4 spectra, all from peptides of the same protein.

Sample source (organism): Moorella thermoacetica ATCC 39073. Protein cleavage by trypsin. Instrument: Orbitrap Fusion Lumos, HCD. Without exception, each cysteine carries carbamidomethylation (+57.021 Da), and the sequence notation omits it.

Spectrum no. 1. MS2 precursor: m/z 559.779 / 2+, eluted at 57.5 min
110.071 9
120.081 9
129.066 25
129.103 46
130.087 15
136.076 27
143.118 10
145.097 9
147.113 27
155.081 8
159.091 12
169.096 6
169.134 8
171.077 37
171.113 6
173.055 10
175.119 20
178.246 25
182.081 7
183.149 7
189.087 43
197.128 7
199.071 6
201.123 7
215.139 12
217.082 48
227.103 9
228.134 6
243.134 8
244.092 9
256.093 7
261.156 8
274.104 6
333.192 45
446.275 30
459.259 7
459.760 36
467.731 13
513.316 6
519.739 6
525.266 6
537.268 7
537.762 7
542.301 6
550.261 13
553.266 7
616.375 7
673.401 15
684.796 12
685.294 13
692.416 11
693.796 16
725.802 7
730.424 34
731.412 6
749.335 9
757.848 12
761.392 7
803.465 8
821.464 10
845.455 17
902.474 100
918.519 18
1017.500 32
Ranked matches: {"TDGDGNLLWK": 0.99}
What each peak is:
110.071 9 ?
120.081 9 ?
129.066 25 ?
129.103 46 y1-H2O
130.087 15 y1-NH3
136.076 27 ?
143.118 10 ?
145.097 9 ?
147.113 27 y1
155.081 8 ?
159.091 12 W immonium
169.096 6 ?
169.134 8 ?
171.077 37 ?
171.113 6 ?
173.055 10 internal DG
175.119 20 ?
178.246 25 ?
182.081 7 ?
183.149 7 ?
189.087 43 a2
197.128 7 ?
199.071 6 b2-H2O
201.123 7 ?
215.139 12 ?
217.082 48 b2
227.103 9 ?
228.134 6 internal NL
243.134 8 ?
244.092 9 ?
256.093 7 b3-H2O
261.156 8 ?
274.104 6 b3
333.192 45 y2
446.275 30 y3
459.259 7 ?
459.760 36 ?
467.731 13 ?
513.316 6 ?
519.739 6 ?
525.266 6 ?
537.268 7 ?
537.762 7 ?
542.301 6 ?
550.261 13 ?
553.266 7 ?
616.375 7 ?
673.401 15 y5
684.796 12 ?
685.294 13 ?
692.416 11 ?
693.796 16 ?
725.802 7 ?
730.424 34 y6
731.412 6 ?
749.335 9 ?
757.848 12 ?
761.392 7 ?
803.465 8 ?
821.464 10 ?
845.455 17 y7
902.474 100 y8
918.519 18 ?
1017.500 32 y9

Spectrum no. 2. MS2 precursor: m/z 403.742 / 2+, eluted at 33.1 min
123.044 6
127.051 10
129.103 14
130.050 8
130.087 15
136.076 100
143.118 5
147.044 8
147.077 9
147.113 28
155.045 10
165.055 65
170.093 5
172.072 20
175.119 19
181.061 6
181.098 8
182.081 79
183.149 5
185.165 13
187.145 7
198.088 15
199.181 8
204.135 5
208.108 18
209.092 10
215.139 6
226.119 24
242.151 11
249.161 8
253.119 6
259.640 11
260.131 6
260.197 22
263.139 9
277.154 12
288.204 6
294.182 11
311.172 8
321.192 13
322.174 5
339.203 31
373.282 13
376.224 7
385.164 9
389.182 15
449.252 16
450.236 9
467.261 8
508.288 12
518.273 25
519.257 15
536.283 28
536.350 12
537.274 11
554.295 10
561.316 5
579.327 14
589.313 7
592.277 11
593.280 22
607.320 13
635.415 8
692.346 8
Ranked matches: {"GNVYLIK": 0.99}
What each peak is:
123.044 6 ?
127.051 10 ?
129.103 14 y1-H2O
130.050 8 ?
130.087 15 y1-NH3
136.076 100 Y immonium
143.118 5 ?
147.044 8 ?
147.077 9 ?
147.113 28 y1
155.045 10 b2-NH3
165.055 65 ?
170.093 5 ?
172.072 20 b2
175.119 19 ?
181.061 6 ?
181.098 8 ?
182.081 79 ?
183.149 5 ?
185.165 13 ?
187.145 7 ?
198.088 15 ?
199.181 8 ?
204.135 5 ?
208.108 18 ?
209.092 10 ?
215.139 6 ?
226.119 24 ?
242.151 11 ?
249.161 8 ?
253.119 6 ?
259.640 11 ?
260.131 6 ?
260.197 22 y2
263.139 9 ?
277.154 12 ?
288.204 6 ?
294.182 11 ?
311.172 8 ?
321.192 13 ?
322.174 5 ?
339.203 31 ?
373.282 13 y3
376.224 7 internal VYL
385.164 9 ?
389.182 15 ?
449.252 16 ?
450.236 9 ?
467.261 8 ?
508.288 12 ?
518.273 25 ?
519.257 15 ?
536.283 28 ?
536.350 12 y4
537.274 11 ?
554.295 10 ?
561.316 5 ?
579.327 14 ?
589.313 7 ?
592.277 11 ?
593.280 22 ?
607.320 13 ?
635.415 8 y5
692.346 8 ?

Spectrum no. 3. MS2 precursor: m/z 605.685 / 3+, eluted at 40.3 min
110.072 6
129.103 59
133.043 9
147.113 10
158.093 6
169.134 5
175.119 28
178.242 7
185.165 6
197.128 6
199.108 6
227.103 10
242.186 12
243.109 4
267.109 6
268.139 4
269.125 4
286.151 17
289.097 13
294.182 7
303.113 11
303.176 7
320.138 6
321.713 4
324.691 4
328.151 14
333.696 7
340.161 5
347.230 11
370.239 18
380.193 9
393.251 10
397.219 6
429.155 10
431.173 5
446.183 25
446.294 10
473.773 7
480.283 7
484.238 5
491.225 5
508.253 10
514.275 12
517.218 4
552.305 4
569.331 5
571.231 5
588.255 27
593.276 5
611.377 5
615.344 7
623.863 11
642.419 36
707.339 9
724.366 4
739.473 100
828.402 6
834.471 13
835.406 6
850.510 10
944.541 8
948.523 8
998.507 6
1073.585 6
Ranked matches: {"LKPETPPANQPPVVSLK": 0.99}
What each peak is:
110.072 6 ?
129.103 59 y1-H2O
133.043 9 ?
147.113 10 y1
158.093 6 ?
169.134 5 ?
175.119 28 ?
178.242 7 ?
185.165 6 ?
197.128 6 ?
199.108 6 ?
227.103 10 ?
242.186 12 b2
243.109 4 ?
267.109 6 ?
268.139 4 ?
269.125 4 ?
286.151 17 ?
289.097 13 ?
294.182 7 internal PPV
303.113 11 ?
303.176 7 ?
320.138 6 ?
321.713 4 y6²⁺
324.691 4 b6-H2O²⁺
328.151 14 internal PET
333.696 7 b6²⁺
340.161 5 internal NQP
347.230 11 y3
370.239 18 y7²⁺
380.193 9 internal PPAN
393.251 10 internal PPVV
397.219 6 ?
429.155 10 ?
431.173 5 ?
446.183 25 ?
446.294 10 y4
473.773 7 ?
480.283 7 internal PPVVS
484.238 5 ?
491.225 5 ?
508.253 10 internal PPANQ
514.275 12 ?
517.218 4 ?
552.305 4 b5-NH3
569.331 5 b5
571.231 5 ?
588.255 27 ?
593.276 5 ?
611.377 5 ?
615.344 7 y12-NH3²⁺
623.863 11 y12²⁺
642.419 36 y6
707.339 9 ?
724.366 4 ?
739.473 100 y7
828.402 6 ?
834.471 13 b8
835.406 6 ?
850.510 10 y8-NH3
944.541 8 ?
948.523 8 b9
998.507 6 ?
1073.585 6 ?

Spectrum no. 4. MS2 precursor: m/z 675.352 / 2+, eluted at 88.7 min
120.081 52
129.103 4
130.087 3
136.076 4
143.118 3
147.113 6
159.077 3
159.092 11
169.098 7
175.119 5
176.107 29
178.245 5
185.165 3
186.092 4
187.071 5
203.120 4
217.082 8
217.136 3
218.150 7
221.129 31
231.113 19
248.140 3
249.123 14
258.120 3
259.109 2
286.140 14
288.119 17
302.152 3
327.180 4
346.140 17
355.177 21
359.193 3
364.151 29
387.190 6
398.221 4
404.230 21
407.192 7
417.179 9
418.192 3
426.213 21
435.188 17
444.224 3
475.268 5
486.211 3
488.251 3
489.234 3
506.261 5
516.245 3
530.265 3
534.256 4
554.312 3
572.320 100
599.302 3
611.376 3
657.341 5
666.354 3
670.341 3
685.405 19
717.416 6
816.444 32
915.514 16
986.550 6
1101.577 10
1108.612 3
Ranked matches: {"FTDAVMIPAWAK": 0.99}
What each peak is:
120.081 52 F immonium
129.103 4 y1-H2O
130.087 3 y1-NH3
136.076 4 ?
143.118 3 ?
147.113 6 y1
159.077 3 internal DA-CO
159.092 11 W immonium
169.098 7 internal PA
175.119 5 ?
176.107 29 ?
178.245 5 ?
185.165 3 ?
186.092 4 ?
187.071 5 internal DA
203.120 4 ?
217.082 8 internal TD
217.136 3 ?
218.150 7 y2
221.129 31 a2
231.113 19 b2-H2O
248.140 3 ?
249.123 14 b2
258.120 3 ?
259.109 2 ?
286.140 14 internal DAV
288.119 17 internal TDA
302.152 3 internal AVM
327.180 4 ?
346.140 17 b3-H2O
355.177 21 internal PAW
359.193 3 ?
364.151 29 b3
387.190 6 internal TDAV
398.221 4 ?
404.230 21 y3
407.192 7 a4
417.179 9 b4-H2O
418.192 3 ?
426.213 21 internal PAWA
435.188 17 b4
444.224 3 ?
475.268 5 y4
486.211 3 ?
488.251 3 ?
489.234 3 ?
506.261 5 a5
516.245 3 b5-H2O
530.265 3 ?
534.256 4 b5
554.312 3 ?
572.320 100 y5
599.302 3 ?
611.376 3 ?
657.341 5 ?
666.354 3 ?
670.341 3 ?
685.405 19 y6
717.416 6 ?
816.444 32 y7
915.514 16 y8
986.550 6 y9
1101.577 10 y10
1108.612 3 ?

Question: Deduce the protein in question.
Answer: SLH domain-containing protein (Moth_2145, Q2RGK4).

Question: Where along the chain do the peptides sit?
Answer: GNVYLIK (280-286), TDGDGNLLWK (383-392), LKPETPPANQPPVVSLK (430-446), FTDAVMIPAWAK (573-584).

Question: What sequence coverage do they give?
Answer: 46 of the 629 residues, or 7%.